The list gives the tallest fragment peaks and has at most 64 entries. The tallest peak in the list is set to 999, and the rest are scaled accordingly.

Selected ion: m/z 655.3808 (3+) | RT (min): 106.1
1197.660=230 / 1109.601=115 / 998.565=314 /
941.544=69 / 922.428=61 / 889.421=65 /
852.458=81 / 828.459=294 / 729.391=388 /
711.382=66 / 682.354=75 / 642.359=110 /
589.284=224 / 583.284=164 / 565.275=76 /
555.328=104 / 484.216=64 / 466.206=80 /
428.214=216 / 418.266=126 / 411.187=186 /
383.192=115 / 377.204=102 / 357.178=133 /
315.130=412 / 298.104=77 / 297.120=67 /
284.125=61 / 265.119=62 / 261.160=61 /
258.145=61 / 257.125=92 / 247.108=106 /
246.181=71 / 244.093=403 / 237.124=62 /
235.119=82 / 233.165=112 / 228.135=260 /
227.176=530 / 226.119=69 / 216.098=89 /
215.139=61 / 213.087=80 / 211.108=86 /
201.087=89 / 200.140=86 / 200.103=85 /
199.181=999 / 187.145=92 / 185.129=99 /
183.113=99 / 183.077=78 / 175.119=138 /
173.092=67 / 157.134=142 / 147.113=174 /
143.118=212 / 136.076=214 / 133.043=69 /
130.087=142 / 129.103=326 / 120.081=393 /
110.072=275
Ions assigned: {"y1 +K": 147.113, "y2 +V": 246.181, "y4 +TA": 418.266, "y5 +H": 555.328, "y6 +S": 642.359, "y7 +S": 729.391, "y8 +V": 828.459, "y9 +L": 941.544, "y10 +G": 998.565, "y12 +AQ": 1197.660, "b2 +LL": 227.176, "y1-H2O": 129.103, "y1-NH3": 130.087, "y7-H2O": 711.382, "y11-NH3": 1109.601, "a2": 199.181, "int. AQG": 257.125, "int. NEA-H2O": 297.120, "int. NEA": 315.130, "int. LNE": 357.178, "int. LNEA": 428.214, "immonium H": 110.072}
Proposed peptides: {"LLLNEAIAQGLVSSHTAVK": "confident, 99%"}
PTMs: none; Precursor error: +5.3 ppm; Cleavages seen: 11 of 18; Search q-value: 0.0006

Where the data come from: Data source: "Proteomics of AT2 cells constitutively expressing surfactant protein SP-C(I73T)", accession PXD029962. Taxonomy: Mus musculus. The sample: strain: C57BL/6J; material: isolated lung alveolar type 2 cells; genotype: wild type (WT/CreERT). Proteins were cut into peptides with trypsin. Instrument and fragmentation method: Q Exactive HF, HCD.